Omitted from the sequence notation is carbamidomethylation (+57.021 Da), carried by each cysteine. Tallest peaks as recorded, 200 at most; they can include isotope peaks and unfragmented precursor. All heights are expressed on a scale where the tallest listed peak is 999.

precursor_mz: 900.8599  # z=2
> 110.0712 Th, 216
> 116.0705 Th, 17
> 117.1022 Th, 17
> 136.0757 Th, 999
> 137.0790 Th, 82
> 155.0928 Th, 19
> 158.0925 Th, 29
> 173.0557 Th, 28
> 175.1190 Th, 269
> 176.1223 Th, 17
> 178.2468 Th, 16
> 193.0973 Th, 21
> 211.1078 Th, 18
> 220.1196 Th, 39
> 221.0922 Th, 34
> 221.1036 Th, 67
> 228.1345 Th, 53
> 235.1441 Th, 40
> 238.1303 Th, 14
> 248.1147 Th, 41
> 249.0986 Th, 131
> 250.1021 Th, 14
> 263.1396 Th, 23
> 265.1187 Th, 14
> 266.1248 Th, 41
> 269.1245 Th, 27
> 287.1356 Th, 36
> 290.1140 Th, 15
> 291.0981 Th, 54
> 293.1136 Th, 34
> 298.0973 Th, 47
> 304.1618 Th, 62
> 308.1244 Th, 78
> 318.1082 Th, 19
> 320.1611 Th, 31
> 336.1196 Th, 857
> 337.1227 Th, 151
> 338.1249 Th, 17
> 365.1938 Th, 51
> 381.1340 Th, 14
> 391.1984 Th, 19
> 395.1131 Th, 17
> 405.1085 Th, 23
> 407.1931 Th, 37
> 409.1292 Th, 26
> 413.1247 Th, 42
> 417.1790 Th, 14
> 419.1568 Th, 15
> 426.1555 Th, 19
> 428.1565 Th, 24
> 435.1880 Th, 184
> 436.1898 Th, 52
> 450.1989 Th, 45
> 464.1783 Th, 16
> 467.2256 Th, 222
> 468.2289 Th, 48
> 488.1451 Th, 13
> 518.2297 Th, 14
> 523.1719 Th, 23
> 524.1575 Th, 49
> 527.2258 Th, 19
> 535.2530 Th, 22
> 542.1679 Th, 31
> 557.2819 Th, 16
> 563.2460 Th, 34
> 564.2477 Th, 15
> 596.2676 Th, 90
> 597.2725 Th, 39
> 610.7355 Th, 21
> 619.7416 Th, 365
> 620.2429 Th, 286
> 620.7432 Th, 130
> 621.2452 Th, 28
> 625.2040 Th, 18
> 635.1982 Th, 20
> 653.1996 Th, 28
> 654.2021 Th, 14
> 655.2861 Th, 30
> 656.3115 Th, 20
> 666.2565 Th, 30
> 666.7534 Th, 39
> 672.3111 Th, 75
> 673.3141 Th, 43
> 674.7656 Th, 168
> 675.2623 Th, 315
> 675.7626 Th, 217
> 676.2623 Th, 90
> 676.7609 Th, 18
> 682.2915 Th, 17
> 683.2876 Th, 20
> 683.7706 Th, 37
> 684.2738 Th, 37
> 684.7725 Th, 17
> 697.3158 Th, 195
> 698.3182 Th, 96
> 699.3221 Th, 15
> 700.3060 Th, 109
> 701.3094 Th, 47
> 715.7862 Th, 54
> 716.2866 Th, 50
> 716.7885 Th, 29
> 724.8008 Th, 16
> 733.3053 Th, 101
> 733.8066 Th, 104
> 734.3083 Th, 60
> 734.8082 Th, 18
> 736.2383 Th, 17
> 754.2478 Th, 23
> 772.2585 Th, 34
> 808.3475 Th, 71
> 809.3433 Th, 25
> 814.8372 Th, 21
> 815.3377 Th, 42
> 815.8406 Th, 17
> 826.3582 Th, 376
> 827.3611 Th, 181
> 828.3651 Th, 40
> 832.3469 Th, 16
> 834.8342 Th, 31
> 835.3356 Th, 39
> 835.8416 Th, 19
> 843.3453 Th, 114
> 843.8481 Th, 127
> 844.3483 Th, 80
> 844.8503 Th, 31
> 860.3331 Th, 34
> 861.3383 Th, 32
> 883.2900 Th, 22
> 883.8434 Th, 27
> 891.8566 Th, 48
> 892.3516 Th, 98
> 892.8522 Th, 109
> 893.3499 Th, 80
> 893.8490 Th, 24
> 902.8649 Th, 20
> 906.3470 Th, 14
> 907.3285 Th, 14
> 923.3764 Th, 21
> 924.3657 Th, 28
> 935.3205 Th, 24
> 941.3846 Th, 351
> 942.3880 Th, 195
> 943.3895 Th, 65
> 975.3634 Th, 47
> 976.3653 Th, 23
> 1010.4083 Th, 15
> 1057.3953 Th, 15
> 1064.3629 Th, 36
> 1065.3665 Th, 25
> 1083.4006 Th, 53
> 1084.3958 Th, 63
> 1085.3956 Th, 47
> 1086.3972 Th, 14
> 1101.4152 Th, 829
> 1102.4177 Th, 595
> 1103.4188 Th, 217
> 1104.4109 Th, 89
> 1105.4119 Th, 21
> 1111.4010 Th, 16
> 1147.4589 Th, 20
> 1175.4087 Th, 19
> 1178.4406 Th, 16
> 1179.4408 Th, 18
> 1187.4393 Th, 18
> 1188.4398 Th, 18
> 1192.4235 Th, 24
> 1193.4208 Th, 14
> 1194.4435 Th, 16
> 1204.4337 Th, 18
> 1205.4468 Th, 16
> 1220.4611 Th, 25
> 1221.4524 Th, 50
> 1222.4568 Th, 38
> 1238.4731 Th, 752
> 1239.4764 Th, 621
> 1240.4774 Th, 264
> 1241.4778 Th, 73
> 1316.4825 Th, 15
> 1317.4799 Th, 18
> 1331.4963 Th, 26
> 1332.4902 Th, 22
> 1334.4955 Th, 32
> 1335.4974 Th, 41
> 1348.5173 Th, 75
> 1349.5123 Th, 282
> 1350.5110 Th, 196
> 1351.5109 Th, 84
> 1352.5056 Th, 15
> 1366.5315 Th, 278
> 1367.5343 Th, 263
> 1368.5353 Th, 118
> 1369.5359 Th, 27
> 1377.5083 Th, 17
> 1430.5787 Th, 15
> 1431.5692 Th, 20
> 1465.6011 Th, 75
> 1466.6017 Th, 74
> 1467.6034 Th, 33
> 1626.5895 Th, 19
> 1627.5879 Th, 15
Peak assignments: {"175.1190": "y1", "304.1618": "y2", "467.2256": "y3", "596.2676": "y4", "697.3158": "y5", "826.3582": "y6", "941.3846": "y7", "1101.4152": "y8", "1238.4731": "y9", "619.7416": "y9 2+", "1366.5315": "y10", "683.7706": "y10 2+", "1465.6011": "y11", "733.3053": "y11 2+", "814.8372": "y12 2+", "843.3453": "y13 2+", "173.0557": "b2", "336.1196": "b3", "435.1880": "b4", "563.2460": "b5", "700.3060": "b6", "860.3331": "b7", "975.3634": "b8", "1334.4955": "b11", "1626.5895": "b13", "158.0925": "y1-NH3", "287.1356": "y2-NH3", "450.1989": "y3-NH3", "808.3475": "y6-H2O", "923.3764": "y7-H2O", "924.3657": "y7-NH3", "1083.4006": "y8-H2O", "1084.3958": "y8-NH3", "1220.4611": "y9-H2O", "1221.4524": "y9-NH3", "610.7355": "y9-H2O 2+", "1348.5173": "y10-H2O", "1349.5123": "y10-NH3", "674.7656": "y10-H2O 2+", "675.2623": "y10-NH3 2+", "834.8342": "y13-NH3 2+", "318.1082": "b3-H2O", "417.1790": "b4-H2O", "682.2915": "b6-H2O", "1187.4393": "b10-H2O", "1316.4825": "b11-H2O", "1317.4799": "b11-NH3", "308.1244": "a3", "407.1931": "a4", "535.2530": "a5", "672.3111": "a6", "832.3469": "a7", "891.8566": "precursor-H2O 2+", "892.3516": "precursor-NH3 2+", "193.0973": "GY-CO internal", "221.0922": "GY internal", "228.1345": "VQ internal", "235.1441": "YV-CO internal", "238.1303": "QH-CO internal", "263.1396": "YV internal", "265.1187": "EY-CO internal", "266.1248": "QH internal", "293.1136": "EY internal", "298.0973": "HC internal", "320.1611": "GYV internal", "365.1938": "VQH internal", "391.1984": "YVQ internal", "405.1085": "CDE internal", "413.1247": "HCD internal", "426.1555": "QHC internal", "542.1679": "HCDE internal", "110.0712": "imm. H", "136.0757": "imm. Y", "137.0790": "imm. Y isotope", "176.1223": "y1 isotope", "337.1227": "b3 isotope", "338.1249": "b3 2nd isotope", "436.1898": "b4 isotope", "468.2289": "y3 isotope", "564.2477": "b5 isotope", "597.2725": "y4 isotope", "620.2429": "y9 2+ isotope", "620.7432": "y9 2+ 2nd isotope", "621.2452": "y9 2+ 3rd isotope", "673.3141": "a6 isotope", "675.7626": "y10-NH3 2+ isotope", "676.2623": "y10-NH3 2+ 2nd isotope", "676.7609": "y10-NH3 2+ 3rd isotope", "684.2738": "y10 2+ isotope", "684.7725": "y10 2+ 2nd isotope", "698.3182": "y5 isotope", "699.3221": "y5 2nd isotope", "701.3094": "b6 isotope", "733.8066": "y11 2+ isotope", "734.3083": "y11 2+ 2nd isotope", "734.8082": "y11 2+ 3rd isotope", "827.3611": "y6 isotope", "828.3651": "y6 2nd isotope", "835.3356": "y13-NH3 2+ isotope", "835.8416": "y13-NH3 2+ 2nd isotope", "843.8481": "y13 2+ isotope", "844.3483": "y13 2+ 2nd isotope", "844.8503": "y13 2+ 3rd isotope", "861.3383": "b7 isotope", "892.8522": "precursor-NH3 2+ isotope", "893.3499": "precursor-NH3 2+ 2nd isotope", "893.8490": "precursor-NH3 2+ 3rd isotope", "942.3880": "y7 isotope", "943.3895": "y7 2nd isotope", "976.3653": "b8 isotope", "1085.3956": "y8-NH3 isotope", "1086.3972": "y8-NH3 2nd isotope", "1102.4177": "y8 isotope", "1103.4188": "y8 2nd isotope", "1188.4398": "b10-H2O isotope", "1222.4568": "y9-NH3 isotope", "1239.4764": "y9 isotope", "1240.4774": "y9 2nd isotope", "1241.4778": "y9 3rd isotope", "1335.4974": "b11 isotope", "1350.5110": "y10-NH3 isotope", "1351.5109": "y10-NH3 2nd isotope", "1352.5056": "y10-NH3 3rd isotope", "1367.5343": "y10 isotope", "1368.5353": "y10 2nd isotope", "1369.5359": "y10 3rd isotope", "1466.6017": "y11 isotope", "1467.6034": "y11 2nd isotope", "1627.5879": "b13 isotope"}
Likeliest peptide: DGYVQHCDETEYER
Conf.: 99%
PTMs: only the fixed ones
Monoisotopic mass: 1799.7057 Da
Precursor mass error: -0.2 ppm
Matched intensity: 89%
Cleavages seen: 13 of 13
Order not shown by the fragments: none

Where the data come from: Taxonomy: Prevotella intermedia ATCC 25611 = DSM 20706. Sample conditions: strain: ATCC 25611. Cleaved with trypsin. Run on Orbitrap Fusion Lumos.